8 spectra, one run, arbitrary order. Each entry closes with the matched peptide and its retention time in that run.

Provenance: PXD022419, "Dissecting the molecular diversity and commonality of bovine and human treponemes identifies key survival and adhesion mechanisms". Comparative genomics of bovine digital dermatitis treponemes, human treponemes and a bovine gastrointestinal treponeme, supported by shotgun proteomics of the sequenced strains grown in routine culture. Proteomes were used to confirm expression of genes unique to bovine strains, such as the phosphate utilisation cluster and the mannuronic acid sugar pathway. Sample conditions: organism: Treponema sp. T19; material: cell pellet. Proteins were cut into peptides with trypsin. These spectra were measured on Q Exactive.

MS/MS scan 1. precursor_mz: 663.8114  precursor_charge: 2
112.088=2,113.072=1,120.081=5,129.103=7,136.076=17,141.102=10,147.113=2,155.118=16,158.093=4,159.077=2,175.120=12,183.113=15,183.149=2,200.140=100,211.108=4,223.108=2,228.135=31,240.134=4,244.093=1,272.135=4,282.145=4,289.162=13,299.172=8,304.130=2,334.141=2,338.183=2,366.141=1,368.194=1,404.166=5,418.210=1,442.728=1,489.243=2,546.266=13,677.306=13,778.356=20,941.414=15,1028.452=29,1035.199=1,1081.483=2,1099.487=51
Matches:
1. NIASYTMGAENR (high)
Peak annotations:
112.088=2 [R-NH3 immonium],113.072=1 [?],120.081=5 [?],129.103=7 [?],136.076=17 [Y immonium],141.102=10 [?],147.113=2 [?],155.118=16 [?],158.093=4 [y1-NH3],159.077=2 [int(AS)],175.120=12 [y1],183.113=15 [?],183.149=2 [?],200.140=100 [a2],211.108=4 [b2-NH3],223.108=2 [?],228.135=31 [b2],240.134=4 [?],244.093=1 [int(EN)],272.135=4 [y2-NH3],282.145=4 [b3-NH3],289.162=13 [y2],299.172=8 [b3],304.130=2 [?],334.141=2 [?],338.183=2 [?],366.141=1 [?],368.194=1 [b4-H2O],404.166=5 [?],418.210=1 [y3],442.728=1 [?],489.243=2 [y4],546.266=13 [y5],677.306=13 [y6],778.356=20 [y7],941.414=15 [y8],1028.452=29 [y9],1035.199=1 [?],1081.483=2 [y10-H2O],1099.487=51 [y10]
Recorded at 37.5 min

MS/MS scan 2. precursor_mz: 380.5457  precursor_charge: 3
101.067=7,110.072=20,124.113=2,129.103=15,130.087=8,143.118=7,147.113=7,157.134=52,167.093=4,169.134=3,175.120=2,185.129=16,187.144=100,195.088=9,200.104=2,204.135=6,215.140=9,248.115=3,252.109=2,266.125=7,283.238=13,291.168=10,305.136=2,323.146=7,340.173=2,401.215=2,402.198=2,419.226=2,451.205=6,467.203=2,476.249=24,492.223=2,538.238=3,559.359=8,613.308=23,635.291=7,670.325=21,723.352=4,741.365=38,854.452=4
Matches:
1. TIAIAGHGQSGK (high)
Peak annotations:
101.067=7 [?],110.072=20 [H immonium],124.113=2 [?],129.103=15 [y1-H2O],130.087=8 [y1-NH3],143.118=7 [?],147.113=7 [y1],157.134=52 [int(IA-CO)],167.093=4 [int(GH-CO)],169.134=3 [?],175.120=2 [?],185.129=16 [int(IA)],187.144=100 [a2],195.088=9 [int(GH)],200.104=2 [?],204.135=6 [y2],215.140=9 [b2],248.115=3 [?],252.109=2 [int(GHG)],266.125=7 [int(AGH)],283.238=13 [?],291.168=10 [y3],305.136=2 [?],323.146=7 [int(HGQ)],340.173=2 [?],401.215=2 [y4-H2O],402.198=2 [y4-NH3],419.226=2 [y4],451.205=6 [?],467.203=2 [?],476.249=24 [y5],492.223=2 [?],538.238=3 [?],559.359=8 [?],613.308=23 [y6],635.291=7 [?],670.325=21 [y7],723.352=4 [y8-H2O],741.365=38 [y8],854.452=4 [y9]
Recorded at 19.5 min

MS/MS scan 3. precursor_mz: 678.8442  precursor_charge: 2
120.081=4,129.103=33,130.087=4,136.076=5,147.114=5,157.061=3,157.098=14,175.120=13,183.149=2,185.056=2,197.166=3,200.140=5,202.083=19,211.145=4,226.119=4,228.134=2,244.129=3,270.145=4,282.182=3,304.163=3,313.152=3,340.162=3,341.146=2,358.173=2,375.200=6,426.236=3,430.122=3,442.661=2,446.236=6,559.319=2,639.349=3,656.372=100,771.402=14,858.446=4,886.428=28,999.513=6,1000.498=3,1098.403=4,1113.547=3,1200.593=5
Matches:
1. GVSNIDDPLAAER (high)
Peak annotations:
120.081=4 [?],129.103=33 [a2],130.087=4 [?],136.076=5 [?],147.114=5 [?],157.061=3 [?],157.098=14 [b2],175.120=13 [y1],183.149=2 [int(PL-CO)],185.056=2 [?],197.166=3 [?],200.140=5 [int(NI-CO)],202.083=19 [int(SN)],211.145=4 [int(PL)],226.119=4 [b3-H2O],228.134=2 [int(NI)],244.129=3 [b3],270.145=4 [?],282.182=3 [int(PLA)],304.163=3 [y2],313.152=3 [?],340.162=3 [b4-H2O],341.146=2 [b4-NH3],358.173=2 [b4],375.200=6 [y3],426.236=3 [?],430.122=3 [?],442.661=2 [?],446.236=6 [y4],559.319=2 [y5],639.349=3 [y6-NH3],656.372=100 [y6],771.402=14 [y7],858.446=4 [?],886.428=28 [y8],999.513=6 [y9],1000.498=3 [?],1098.403=4 [?],1113.547=3 [y10],1200.593=5 [y11]
Recorded at 44.5 min

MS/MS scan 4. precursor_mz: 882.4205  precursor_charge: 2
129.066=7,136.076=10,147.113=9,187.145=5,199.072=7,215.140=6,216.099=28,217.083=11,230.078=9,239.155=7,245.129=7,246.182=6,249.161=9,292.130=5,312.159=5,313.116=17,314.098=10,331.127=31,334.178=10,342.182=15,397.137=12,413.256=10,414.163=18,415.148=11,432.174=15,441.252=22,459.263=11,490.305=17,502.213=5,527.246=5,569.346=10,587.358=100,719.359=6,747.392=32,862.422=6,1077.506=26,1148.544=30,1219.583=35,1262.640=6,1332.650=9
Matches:
1. TNDTLAASQDC[+57.0215]PPFVK (high)
Peak annotations:
129.066=7 [?],136.076=10 [?],147.113=9 [y1],187.145=5 [int(TL-CO)],199.072=7 [b2-NH3],215.140=6 [int(TL)],216.099=28 [b2],217.083=11 [int(DT)],230.078=9 [int(ND)],239.155=7 [?],245.129=7 [int(PF)],246.182=6 [y2],249.161=9 [?],292.130=5 [?],312.159=5 [?],313.116=17 [b3-H2O],314.098=10 [b3-NH3],331.127=31 [b3],334.178=10 [?],342.182=15 [int(PPF)],397.137=12 [?],413.256=10 [?],414.163=18 [b4-H2O],415.148=11 [b4-NH3],432.174=15 [b4],441.252=22 [int(PPFV)],459.263=11 [?],490.305=17 [y4],502.213=5 [int(C[+57.0215]PPF)],527.246=5 [b5-H2O],569.346=10 [?],587.358=100 [y5],719.359=6 [?],747.392=32 [y6],862.422=6 [y7],1077.506=26 [y9],1148.544=30 [y10],1219.583=35 [y11],1262.640=6 [?],1332.650=9 [?]
Recorded at 45.7 min

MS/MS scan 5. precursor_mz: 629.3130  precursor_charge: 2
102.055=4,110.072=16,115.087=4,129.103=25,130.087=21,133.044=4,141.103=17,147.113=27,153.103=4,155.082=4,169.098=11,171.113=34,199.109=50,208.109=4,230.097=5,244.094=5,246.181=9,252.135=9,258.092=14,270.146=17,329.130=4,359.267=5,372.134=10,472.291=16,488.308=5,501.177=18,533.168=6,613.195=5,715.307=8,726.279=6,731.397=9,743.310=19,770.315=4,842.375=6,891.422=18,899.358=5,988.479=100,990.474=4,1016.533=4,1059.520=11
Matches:
1. TPAPC[+57.0215]NEELVK (high)
Peak annotations:
102.055=4 [E immonium],110.072=16 [?],115.087=4 [?],129.103=25 [y1-H2O],130.087=21 [y1-NH3],133.044=4 [C(cam) immonium],141.103=17 [int(PA-CO)],147.113=27 [y1],153.103=4 [?],155.082=4 [?],169.098=11 [int(PA)],171.113=34 [a2],199.109=50 [b2],208.109=4 [?],230.097=5 [int(PC[+57.0215]-CO)],244.094=5 [int(NE)],246.181=9 [y2],252.135=9 [b3-H2O],258.092=14 [int(PC[+57.0215])],270.146=17 [b3],329.130=4 [int(APC[+57.0215])],359.267=5 [y3],372.134=10 [int(PC[+57.0215]N)],472.291=16 [?],488.308=5 [y4],501.177=18 [int(PC[+57.0215]NE)],533.168=6 [int(C[+57.0215]NEE)],613.195=5 [?],715.307=8 [?],726.279=6 [?],731.397=9 [y6],743.310=19 [int(PC[+57.0215]NEEL)],770.315=4 [b7],842.375=6 [?],891.422=18 [y7],899.358=5 [b8],988.479=100 [y8],990.474=4 [?],1016.533=4 [?],1059.520=11 [y9]
Recorded at 30.2 min

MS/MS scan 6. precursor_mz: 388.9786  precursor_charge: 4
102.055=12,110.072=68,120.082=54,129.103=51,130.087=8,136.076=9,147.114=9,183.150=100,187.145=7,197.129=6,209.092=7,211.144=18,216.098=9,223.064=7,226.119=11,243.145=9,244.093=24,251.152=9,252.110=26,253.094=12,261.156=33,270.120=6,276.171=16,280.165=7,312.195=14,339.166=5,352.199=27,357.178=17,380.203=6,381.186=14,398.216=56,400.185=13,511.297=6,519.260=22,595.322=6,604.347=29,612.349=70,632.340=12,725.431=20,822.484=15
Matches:
1. FKNEIVPITIHNK (high)
Peak annotations:
102.055=12 [E immonium],110.072=68 [H immonium],120.082=54 [F immonium],129.103=51 [y1-H2O],130.087=8 [y1-NH3],136.076=9 [?],147.114=9 [y1],183.150=100 [int(PI-CO)],187.145=7 [?],197.129=6 [int(VP)],209.092=7 [?],211.144=18 [int(PI)],216.098=9 [int(NE-CO)],223.064=7 [?],226.119=11 [?],243.145=9 [y2-H2O],244.093=24 [int(NE)],251.152=9 [int(IH)],252.110=26 [int(HN)],253.094=12 [?],261.156=33 [y2],270.120=6 [?],276.171=16 [b2],280.165=7 [?],312.195=14 [int(PIT)],339.166=5 [int(NEI-H2O)],352.199=27 [int(TIH)],357.178=17 [int(NEI)],380.203=6 [y3-H2O],381.186=14 [y3-NH3],398.216=56 [y3],400.185=13 [?],511.297=6 [y4],519.260=22 [b4],595.322=6 [y5-NH3],604.347=29 [a5],612.349=70 [y5],632.340=12 [b5],725.431=20 [y6],822.484=15 [y7]
Recorded at 86.2 min

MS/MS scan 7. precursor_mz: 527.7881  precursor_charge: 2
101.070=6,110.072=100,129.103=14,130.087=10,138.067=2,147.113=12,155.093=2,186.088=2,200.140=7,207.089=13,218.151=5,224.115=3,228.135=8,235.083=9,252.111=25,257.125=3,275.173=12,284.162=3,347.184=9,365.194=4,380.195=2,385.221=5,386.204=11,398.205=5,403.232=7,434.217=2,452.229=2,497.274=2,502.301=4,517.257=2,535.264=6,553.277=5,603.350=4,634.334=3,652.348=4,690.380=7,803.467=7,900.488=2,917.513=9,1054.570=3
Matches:
1. HNLSTVQGAK (high)
Peak annotations:
101.070=6 [Q immonium],110.072=100 [H immonium],129.103=14 [y1-H2O],130.087=10 [y1-NH3],138.067=2 [?],147.113=12 [y1],155.093=2 [?],186.088=2 [int(QG)],200.140=7 [y2-H2O],207.089=13 [?],218.151=5 [y2],224.115=3 [a2],228.135=8 [int(NL)],235.083=9 [b2-NH3],252.111=25 [b2],257.125=3 [int(QGA)],275.173=12 [y3],284.162=3 [?],347.184=9 [b3-H2O],365.194=4 [b3],380.195=2 [?],385.221=5 [y4-H2O],386.204=11 [y4-NH3],398.205=5 [?],403.232=7 [y4],434.217=2 [b4-H2O],452.229=2 [b4],497.274=2 [?],502.301=4 [y5],517.257=2 [?],535.264=6 [b5-H2O],553.277=5 [b5],603.350=4 [y6],634.334=3 [b6-H2O],652.348=4 [b6],690.380=7 [y7],803.467=7 [y8],900.488=2 [y9-NH3],917.513=9 [y9],1054.570=3 [parent]
Recorded at 16.5 min

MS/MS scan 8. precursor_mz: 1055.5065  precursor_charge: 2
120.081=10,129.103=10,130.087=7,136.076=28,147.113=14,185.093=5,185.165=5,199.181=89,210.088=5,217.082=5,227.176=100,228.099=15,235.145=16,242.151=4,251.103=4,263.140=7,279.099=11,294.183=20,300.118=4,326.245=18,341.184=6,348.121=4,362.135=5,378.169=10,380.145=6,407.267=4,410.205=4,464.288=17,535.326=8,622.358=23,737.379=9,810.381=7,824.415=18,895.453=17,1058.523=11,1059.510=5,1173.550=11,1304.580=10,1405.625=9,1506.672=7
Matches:
1. IIVYDTTMDYASDSAGLFK (high)
Peak annotations:
120.081=10 [F immonium],129.103=10 [y1-H2O],130.087=7 [y1-NH3],136.076=28 [Y immonium],147.113=14 [y1],185.093=5 [?],185.165=5 [?],199.181=89 [a2],210.088=5 [?],217.082=5 [int(DT)],227.176=100 [b2],228.099=15 [?],235.145=16 [int(VY-CO)],242.151=4 [int(AGL)],251.103=4 [int(YD-CO)],263.140=7 [int(VY)],279.099=11 [int(YD)],294.183=20 [y2],300.118=4 [?],326.245=18 [b3],341.184=6 [?],348.121=4 [int(TMD)],362.135=5 [int(YDT-H2O)],378.169=10 [int(VYD)],380.145=6 [int(YDT)],407.267=4 [y3],410.205=4 [?],464.288=17 [y4],535.326=8 [y5],622.358=23 [y6],737.379=9 [y7],810.381=7 [?],824.415=18 [y8],895.453=17 [y9],1058.523=11 [y10],1059.510=5 [?],1173.550=11 [y11],1304.580=10 [y12],1405.625=9 [y13],1506.672=7 [y14]
Recorded at 81.2 min